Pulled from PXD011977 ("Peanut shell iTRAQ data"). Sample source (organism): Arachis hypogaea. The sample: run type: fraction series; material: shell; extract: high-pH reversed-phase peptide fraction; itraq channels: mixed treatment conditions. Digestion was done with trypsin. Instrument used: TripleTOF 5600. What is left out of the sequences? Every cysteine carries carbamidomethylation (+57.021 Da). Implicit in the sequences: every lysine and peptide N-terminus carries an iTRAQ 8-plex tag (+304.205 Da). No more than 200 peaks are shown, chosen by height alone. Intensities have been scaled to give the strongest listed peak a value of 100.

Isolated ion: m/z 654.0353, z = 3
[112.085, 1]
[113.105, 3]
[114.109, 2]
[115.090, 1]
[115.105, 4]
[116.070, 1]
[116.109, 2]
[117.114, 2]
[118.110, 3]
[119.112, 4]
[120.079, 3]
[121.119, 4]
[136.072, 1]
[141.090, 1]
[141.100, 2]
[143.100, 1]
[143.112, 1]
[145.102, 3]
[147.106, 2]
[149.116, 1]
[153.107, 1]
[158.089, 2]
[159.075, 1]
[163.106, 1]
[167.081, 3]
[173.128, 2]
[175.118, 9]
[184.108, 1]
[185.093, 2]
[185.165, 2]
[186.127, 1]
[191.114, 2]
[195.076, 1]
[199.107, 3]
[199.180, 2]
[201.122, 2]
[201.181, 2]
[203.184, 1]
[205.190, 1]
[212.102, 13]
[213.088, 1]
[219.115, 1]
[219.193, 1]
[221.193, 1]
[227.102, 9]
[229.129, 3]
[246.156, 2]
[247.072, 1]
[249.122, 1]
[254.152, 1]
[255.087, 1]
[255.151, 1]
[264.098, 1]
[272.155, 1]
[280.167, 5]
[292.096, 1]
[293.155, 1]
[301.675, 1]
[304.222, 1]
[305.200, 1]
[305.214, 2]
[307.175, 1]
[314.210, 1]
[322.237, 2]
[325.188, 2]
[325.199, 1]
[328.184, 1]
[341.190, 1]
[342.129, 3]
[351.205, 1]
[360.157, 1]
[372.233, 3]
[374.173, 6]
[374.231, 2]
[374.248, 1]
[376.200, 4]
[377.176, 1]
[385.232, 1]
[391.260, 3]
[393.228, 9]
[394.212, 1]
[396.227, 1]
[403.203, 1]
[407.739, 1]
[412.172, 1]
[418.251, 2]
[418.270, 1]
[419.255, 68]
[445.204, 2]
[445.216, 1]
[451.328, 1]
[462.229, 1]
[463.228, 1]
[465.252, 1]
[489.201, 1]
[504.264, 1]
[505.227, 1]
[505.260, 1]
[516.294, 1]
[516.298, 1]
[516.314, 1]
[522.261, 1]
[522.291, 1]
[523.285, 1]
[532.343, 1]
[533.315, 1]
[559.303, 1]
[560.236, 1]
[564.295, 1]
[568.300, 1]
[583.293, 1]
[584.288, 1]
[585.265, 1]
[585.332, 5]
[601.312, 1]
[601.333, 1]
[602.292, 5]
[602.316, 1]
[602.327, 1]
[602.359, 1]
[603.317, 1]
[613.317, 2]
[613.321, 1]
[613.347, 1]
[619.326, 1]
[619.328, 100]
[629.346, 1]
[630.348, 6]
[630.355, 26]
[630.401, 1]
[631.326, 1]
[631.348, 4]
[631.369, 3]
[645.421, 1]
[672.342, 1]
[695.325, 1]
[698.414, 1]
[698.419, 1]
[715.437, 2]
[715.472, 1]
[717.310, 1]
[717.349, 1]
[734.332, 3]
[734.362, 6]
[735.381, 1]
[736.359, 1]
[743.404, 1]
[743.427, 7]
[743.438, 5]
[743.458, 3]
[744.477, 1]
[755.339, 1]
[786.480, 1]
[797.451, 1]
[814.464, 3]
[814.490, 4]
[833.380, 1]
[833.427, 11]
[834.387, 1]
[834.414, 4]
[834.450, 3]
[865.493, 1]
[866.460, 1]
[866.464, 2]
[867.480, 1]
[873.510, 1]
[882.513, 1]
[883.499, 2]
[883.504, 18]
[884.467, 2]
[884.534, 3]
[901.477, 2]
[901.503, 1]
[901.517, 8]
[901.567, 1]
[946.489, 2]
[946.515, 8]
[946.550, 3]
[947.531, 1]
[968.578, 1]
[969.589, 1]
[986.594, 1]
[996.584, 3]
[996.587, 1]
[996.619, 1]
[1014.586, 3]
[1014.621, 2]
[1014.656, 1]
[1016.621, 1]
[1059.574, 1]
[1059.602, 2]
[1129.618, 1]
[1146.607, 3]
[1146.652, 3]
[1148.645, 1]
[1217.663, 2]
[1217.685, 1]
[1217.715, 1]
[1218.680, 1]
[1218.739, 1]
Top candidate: NPNLASLIVDPEFAR (0.99)
Elemental formula: C81[13C]7H142N23[15N]O26
Calculated monoisotopic mass: 1959.0732 Da
Backbone bonds with an ion: 14 of 14
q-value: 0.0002
Neutral mass: 1959.084 Da
Order taken from the database: none
Fragment assignments: 419.255 is b1 | 833.427 is y7 | 393.228 is y3 | 175.118 is y1 | 901.517 is b6 | 630.348 is b3 | 374.173 is internal PEF | 602.292 is y5-NH3 | 743.438 is b4 | 376.200 is y3-NH3 | 119.112 is tag reporter | 115.105 is tag reporter | 121.119 is tag reporter | 229.129 is y2-NH3 | 996.584 is b7-H2O | 391.260 is a1 | 113.105 is tag reporter | 1146.607 is y10 | 118.110 is tag reporter | 734.332 is y6 | 814.464 is b5 | 342.129 is internal DPE | 1014.586 is b7 | 715.437 is a4 | 114.109 is tag reporter | 158.089 is y1-NH3 | 117.114 is tag reporter | 305.214 is cleaved tag | 884.467 is b6-NH3 | 1217.663 is y11 | 946.489 is y8 | 883.499 is b6-H2O | 246.156 is y2 | 325.188 is internal PNL | 116.109 is tag reporter | 445.204 is internal PEFA | 619.326 is y5 | 613.321 is b3-NH3 | 516.314 is b2 | 602.359 is a3 | 986.594 is a7 | 1059.574 is y9 | 522.261 is y4 | 489.201 is internal DPEF | 873.510 is a6 | 601.312 is y5-H2O | 328.184 is internal IVD | 786.480 is a5 | 797.451 is b5-NH3 | 504.264 is y4-H2O | 717.310 is y6-NH3